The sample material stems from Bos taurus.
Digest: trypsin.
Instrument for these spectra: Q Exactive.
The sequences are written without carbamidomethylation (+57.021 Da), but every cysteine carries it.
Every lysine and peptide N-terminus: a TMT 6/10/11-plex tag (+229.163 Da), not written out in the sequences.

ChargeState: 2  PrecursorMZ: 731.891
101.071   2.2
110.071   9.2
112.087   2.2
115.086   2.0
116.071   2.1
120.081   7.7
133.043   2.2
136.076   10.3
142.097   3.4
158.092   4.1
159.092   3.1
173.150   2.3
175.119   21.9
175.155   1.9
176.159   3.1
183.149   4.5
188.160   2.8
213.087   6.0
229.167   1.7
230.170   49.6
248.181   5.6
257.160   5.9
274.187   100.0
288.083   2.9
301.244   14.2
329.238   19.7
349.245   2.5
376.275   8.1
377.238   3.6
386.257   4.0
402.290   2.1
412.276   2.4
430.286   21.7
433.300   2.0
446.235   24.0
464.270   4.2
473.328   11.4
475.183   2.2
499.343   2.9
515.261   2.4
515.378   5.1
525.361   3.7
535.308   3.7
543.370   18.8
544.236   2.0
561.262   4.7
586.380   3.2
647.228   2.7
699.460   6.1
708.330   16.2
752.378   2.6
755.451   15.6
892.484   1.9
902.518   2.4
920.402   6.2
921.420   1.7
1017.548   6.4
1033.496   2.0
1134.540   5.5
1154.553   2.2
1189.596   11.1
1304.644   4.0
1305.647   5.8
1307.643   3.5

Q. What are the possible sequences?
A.
* VTLPDFN[Deamidated]GDVR [0.99]

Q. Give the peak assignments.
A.
imm R-NH3: 112.09
imm F: 120.08
y1-NH3+: 158.09
y1+: 175.12
internal PD: 213.09
tag ion: 230.17
y2-NH3+: 257.16
y2+: 274.19
internal N[Deamidated]GD: 288.08
a1+: 301.24
b1+: 329.24
a2+: 402.29
b2-H2O+: 412.28
b2+: 430.29
y4+: 446.24
internal PDFN[Deamidated]: 475.18
a3+: 515.38
b3-H2O+: 525.36
b3+: 543.37
y5-NH3+: 544.24
y5+: 561.26
internal PDFN[Deamidated]GD: 647.23
y6+: 708.33
b5+: 755.45
b6+: 902.52
y8+: 920.40
b7+: 1017.55
y9+: 1033.50
y10+: 1134.54
b9+: 1189.60

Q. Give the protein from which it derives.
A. Lipopolysaccharide-binding protein (LBP, Q2TBI0), residues 57 to 67.